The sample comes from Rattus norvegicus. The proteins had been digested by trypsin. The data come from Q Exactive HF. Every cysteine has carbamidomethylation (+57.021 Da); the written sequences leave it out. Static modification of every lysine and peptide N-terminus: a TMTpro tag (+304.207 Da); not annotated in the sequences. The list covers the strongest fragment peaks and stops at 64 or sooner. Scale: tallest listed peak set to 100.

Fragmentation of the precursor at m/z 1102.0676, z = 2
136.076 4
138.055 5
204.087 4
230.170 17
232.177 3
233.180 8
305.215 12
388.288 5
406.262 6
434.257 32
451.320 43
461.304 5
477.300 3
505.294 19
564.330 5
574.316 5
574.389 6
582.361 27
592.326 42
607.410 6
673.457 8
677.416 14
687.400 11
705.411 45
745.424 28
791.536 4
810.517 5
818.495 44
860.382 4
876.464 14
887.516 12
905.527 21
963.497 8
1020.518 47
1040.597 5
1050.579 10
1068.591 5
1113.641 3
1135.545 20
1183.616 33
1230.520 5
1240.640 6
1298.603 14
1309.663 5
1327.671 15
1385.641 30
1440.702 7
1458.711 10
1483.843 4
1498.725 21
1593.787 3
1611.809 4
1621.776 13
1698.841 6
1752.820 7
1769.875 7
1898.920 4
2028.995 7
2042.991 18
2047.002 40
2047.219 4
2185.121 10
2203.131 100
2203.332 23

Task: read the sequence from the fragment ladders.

The precursor has m/z 1102.0676 and charge 2+, which gives a neutral mass of 2202.121 Da.

Here is the y series, read from the C-terminus and starting from water plus a proton (19.018):
y1 451.320: +432.302 = K(+304.21)
y2 582.361: +131.041 = M
y3 745.424: +163.063 = Y
y4 876.464: +131.040 = M
y5 963.497: +87.033 = S
y6 1020.518: +57.021 = G
y7 1135.545: +115.027 = D
y8 1298.603: +163.058 = Y
y9 1385.641: +87.038 = S
y10 1498.725: +113.084 = L/I
y11 1611.809: +113.084 = L/I
y12 1698.841: +87.032 = S
y13 1769.875: +71.034 = A
Intact peptide (MH+) less the final y ion: 433.25 = E with the terminal +304.21

From a start of one proton (1.007), the b ions read from the N-terminal end:
b1 434.257: +433.250 = E with the terminal +304.21
b2 505.294: +71.037 = A
b3 592.326: +87.032 = S
b4 705.411: +113.085 = L/I
b5 818.495: +113.084 = L/I
b6 905.527: +87.032 = S
b7 1068.591: +163.064 = Y
b8 1183.616: +115.025 = D
b9 1240.640: +57.024 = G
b10 1327.671: +87.031 = S
b11 1458.711: +131.040 = M
b12 1621.776: +163.065 = Y
b13 1752.820: +131.044 = M
The last b ion falls 432.30 short of MH+ minus water, which corresponds to K(+304.21)

The peptide EASILSYDGSMYMK is the match, with a theoretical mass of 2202.120 Da. The masses do not tell L from I, so that choice is not read from the ladders.

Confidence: 99%
Ions assigned: 136.076 is Y immonium, 305.215 is cleaved tag, 406.262 is a1, 434.257 is b1, 451.320 is y1, 477.300 is a2, 505.294 is b2, 564.330 is a3, 574.316 is b3-18, 582.361 is y2, 592.326 is b3, 677.416 is a4, 687.400 is b4-18, 705.411 is b4, 745.424 is y3, 818.495 is b5, 876.464 is y4, 887.516 is b6-18, 905.527 is b6, 963.497 is y5, 1020.518 is y6, 1040.597 is a7, 1050.579 is b7-18, 1068.591 is b7, 1135.545 is y7, 1183.616 is b8, 1240.640 is b9, 1298.603 is y8, 1309.663 is b10-18, 1327.671 is b10, 1385.641 is y9, 1440.702 is b11-18, 1458.711 is b11, 1498.725 is y10, 1593.787 is y11-18, 1611.809 is y11, 1621.776 is b12, 1698.841 is y12, 1752.820 is b13, 1769.875 is y13, 2203.131 is parent